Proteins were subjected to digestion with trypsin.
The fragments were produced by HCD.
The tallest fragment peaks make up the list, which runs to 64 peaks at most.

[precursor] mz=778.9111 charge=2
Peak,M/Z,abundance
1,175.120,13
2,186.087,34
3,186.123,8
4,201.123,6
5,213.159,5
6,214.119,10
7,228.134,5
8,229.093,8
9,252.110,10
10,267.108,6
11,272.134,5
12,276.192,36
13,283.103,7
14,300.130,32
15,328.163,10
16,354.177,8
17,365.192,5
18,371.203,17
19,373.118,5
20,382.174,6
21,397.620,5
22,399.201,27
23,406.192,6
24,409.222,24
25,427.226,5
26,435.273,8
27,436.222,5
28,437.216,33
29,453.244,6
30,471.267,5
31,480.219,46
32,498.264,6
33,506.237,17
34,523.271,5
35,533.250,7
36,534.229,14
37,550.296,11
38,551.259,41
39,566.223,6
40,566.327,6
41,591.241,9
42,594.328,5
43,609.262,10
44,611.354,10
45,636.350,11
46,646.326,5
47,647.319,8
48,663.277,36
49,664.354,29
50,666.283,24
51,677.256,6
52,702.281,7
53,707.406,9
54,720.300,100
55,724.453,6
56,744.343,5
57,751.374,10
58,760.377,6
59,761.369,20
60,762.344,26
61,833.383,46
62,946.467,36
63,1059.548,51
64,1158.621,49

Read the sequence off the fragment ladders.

The neutral mass of the precursor (m/z 778.9111, 2+) is 1555.808 Da.

y ions read from the C-terminal end; the starting point is water plus a proton (19.018):
y? 406.192: +387.174 = a stretch of undetermined residues
y? 566.223: +160.031 = C(+57.02)
y? 663.277: +97.054 = P
y? 720.300: +57.023 = G
y? 833.383: +113.083 = L/I
y? 946.467: +113.084 = L/I
y? 1059.548: +113.081 = L/I
y? 1158.621: +99.073 = V
Delta mass, final y ion to intact peptide (MH+): 398.19 = a stretch of undetermined residues

b series, read from the N-terminus, beginning at a proton (1.007):
b2 186.087: +185.080 = a gap that may be A + N, or G + Q (this step gives no order)
b3 300.130: +114.043 = N
b4 399.201: +99.071 = V
b5 498.264: +99.063 = V
b6 611.354: +113.090 = L/I

These steps get as far as [185.080]NVVLLLGPC(cam)[387.174], leaving the gaps open. Mass does not tell L from I, so L stands for either.

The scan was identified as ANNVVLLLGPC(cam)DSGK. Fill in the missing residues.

The gap of 185.080 is AN, calculated 185.080.
The gap of 387.174 is DSGK, calculated 387.175.
Calculated mass 1555.803 Da; observed 1555.808 Da.

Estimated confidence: 99%
Peak identities: 720.30 y(7) | 1059.55 y(10) | 1158.62 y(11) | 833.38 y(8) | 663.28 y(6) | 946.47 y(9) | 186.09 b(2) | 300.13 b(3) | 399.20 b(4) | 371.20 a(4) | 214.12 NV internal | 611.35 b(6) | 328.16 NNV internal | 707.41 b(7)-NH3 | 229.09 NN internal | 186.12 y(2)-H2O | 702.28 y(7)-H2O | 283.10 b(3)-NH3 | 498.26 b(5) | 406.19 y(4) | 566.22 y(5) | 382.17 b(4)-NH3 | 272.13 a(3) | 213.16 VL internal | 373.12 PC(cam)D internal | 594.33 b(6)-NH3